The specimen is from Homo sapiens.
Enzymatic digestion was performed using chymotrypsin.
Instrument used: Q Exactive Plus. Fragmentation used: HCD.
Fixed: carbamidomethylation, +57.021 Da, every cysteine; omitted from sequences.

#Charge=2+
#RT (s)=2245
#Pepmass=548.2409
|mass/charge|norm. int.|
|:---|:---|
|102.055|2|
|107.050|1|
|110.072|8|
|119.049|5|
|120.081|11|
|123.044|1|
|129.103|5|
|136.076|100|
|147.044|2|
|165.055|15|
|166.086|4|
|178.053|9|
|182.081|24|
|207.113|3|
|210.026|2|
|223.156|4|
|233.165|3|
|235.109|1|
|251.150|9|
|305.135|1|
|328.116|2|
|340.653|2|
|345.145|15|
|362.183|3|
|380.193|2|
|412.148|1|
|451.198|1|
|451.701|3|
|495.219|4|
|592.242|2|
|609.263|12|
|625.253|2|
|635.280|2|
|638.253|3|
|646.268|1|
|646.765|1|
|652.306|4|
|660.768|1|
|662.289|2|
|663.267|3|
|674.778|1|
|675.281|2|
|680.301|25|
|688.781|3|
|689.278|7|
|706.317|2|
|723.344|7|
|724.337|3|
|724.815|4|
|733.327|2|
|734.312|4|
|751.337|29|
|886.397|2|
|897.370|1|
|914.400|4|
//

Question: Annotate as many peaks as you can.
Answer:
182.081 → y1
345.145 → y2
251.150 → b2
380.193 → b3
495.219 → b4
609.263 → b5
305.135 → b5++
680.301 → b6
340.653 → b6++
751.337 → b7
914.400 → b8
362.183 → b3-H2O
592.242 → b5-NH3
662.289 → b6-H2O
663.267 → b6-NH3
733.327 → b7-H2O
734.312 → b7-NH3
897.370 → b8-NH3
223.156 → a2
652.306 → a6
723.344 → a7
207.113 → internal AY-CO
235.109 → internal AY
102.055 → immonium E
110.072 → immonium H
136.076 → immonium Y

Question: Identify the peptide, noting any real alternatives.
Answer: HLEDNAAYY (very high, 99%)

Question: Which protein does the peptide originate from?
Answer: Guanine nucleotide-binding protein G(z) subunit alpha (GNAZ, P19086), residues 148 to 156.

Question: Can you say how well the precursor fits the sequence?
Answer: The calculated value is m/z 548.2407, and the resulting error is +0.3 ppm.

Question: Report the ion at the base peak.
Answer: m/z 136.076 corresponds to immonium Y, i.e. the immonium ion of tyrosine.